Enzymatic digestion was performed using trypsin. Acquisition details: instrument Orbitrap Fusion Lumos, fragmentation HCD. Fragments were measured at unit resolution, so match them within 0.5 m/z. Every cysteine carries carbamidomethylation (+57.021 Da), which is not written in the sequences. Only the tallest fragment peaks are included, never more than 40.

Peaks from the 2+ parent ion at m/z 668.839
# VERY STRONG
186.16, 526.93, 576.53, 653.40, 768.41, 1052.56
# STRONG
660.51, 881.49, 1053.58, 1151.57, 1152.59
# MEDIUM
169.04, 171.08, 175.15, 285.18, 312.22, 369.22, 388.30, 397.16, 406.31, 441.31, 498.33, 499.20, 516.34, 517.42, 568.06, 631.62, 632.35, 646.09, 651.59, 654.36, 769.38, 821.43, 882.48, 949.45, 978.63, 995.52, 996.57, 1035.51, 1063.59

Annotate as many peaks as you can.
175.15 [y1], 388.30 [y3], 516.34 [y4], 653.40 [y5], 768.41 [y6], 881.49 [y7], 441.31 [y7 2+], 995.52 [y8], 1052.56 [y9], 526.93 [y9 2+], 1151.57 [y10], 576.53 [y10 2+], 186.16 [b2], 285.18 [b3], 821.43 [b8], 949.45 [b9], 1063.59 [b10], 169.04 [b2-NH3], 498.33 [y4-H2O or y8 2+], 1035.51 [y9-NH3 or a10], 517.42 [y4 isotope], 654.36 [y5 isotope], 769.38 [y6 isotope], 882.48 [y7 isotope], 996.57 [y8 isotope], 1053.58 [y9 isotope], 1152.59 [y10 isotope]

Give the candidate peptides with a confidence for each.
GQVGNLDHQNVR
Match confidence: 99%
Other possibilities: n/a

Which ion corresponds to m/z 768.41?
At m/z 768.41 the ion is y6, which denotes the last 6 residues (DHQNVR), charge 1+.

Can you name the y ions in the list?
y1, y3, y4, y5, y6, y7, y8, y9 and y10.